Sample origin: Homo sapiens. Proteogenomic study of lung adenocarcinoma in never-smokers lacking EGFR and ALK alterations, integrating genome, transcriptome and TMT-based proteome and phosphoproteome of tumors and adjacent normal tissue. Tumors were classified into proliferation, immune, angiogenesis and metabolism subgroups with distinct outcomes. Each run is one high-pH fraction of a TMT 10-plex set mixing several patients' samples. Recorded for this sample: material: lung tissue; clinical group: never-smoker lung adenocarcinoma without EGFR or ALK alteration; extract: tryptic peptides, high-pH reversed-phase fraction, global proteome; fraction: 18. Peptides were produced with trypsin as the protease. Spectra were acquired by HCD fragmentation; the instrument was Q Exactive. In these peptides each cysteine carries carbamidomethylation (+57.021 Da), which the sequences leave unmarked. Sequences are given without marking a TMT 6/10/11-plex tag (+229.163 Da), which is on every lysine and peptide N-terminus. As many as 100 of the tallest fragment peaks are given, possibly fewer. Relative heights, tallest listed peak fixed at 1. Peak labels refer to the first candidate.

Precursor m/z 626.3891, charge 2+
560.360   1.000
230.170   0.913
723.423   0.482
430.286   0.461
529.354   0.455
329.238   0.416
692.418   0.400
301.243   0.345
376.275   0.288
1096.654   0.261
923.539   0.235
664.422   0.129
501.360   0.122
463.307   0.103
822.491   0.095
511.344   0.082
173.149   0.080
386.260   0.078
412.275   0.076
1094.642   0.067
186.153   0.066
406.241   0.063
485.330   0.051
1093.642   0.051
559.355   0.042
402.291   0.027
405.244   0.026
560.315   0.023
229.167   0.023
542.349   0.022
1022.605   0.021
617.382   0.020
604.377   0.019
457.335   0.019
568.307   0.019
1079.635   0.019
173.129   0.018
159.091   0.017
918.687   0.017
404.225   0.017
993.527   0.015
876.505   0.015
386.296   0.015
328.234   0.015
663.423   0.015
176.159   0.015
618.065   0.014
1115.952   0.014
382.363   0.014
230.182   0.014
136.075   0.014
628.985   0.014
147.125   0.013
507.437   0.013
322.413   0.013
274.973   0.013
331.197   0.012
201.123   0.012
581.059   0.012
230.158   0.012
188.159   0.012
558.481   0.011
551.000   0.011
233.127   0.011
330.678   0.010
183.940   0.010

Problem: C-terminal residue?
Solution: K, that is, lysine.

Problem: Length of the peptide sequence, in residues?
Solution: 7 residues long.

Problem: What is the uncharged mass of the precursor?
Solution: The value is 1250.764 Da, the product of (m/z − 1.00728) and 2.

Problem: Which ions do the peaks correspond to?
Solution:
- 376.275: y1 +K
- 463.307: y2 +S
- 560.360: y3 +P
- 723.423: y4 +Y
- 822.491: y5 +V
- 923.539: y6 +T
- 329.238: b1 +V
- 430.286: b2 +T
- 529.354: b3 +V
- 692.418: b4 +Y
- 876.505: b6 +PS
- 542.349: y3-18
- 412.275: b2-18
- 511.344: b3-18
- 301.243: a1
- 402.291: a2
- 501.360: a3
- 664.422: a4
- 617.382: precursor-18^2+
- 173.129: internal-TV-28
- 201.123: internal-TV
- 136.075: immonium Y
- 230.170: tag ion

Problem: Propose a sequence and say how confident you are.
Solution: VTVYPSK, probability 0.99

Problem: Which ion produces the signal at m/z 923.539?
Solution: The peak at m/z 923.539 is the ion y6, which here means the last 6 residues (TVYPSK), charge 1+.

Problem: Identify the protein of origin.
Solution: HLA class II histocompatibility antigen, DRB1 beta chain (HLA-DRB1, P01911), residues 128 to 134; the same sequence is also encoded elsewhere (other genes: 1).

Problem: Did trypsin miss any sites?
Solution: Count: 0.

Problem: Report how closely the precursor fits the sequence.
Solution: Against the calculated m/z of 626.3893, the error is -0.3 ppm.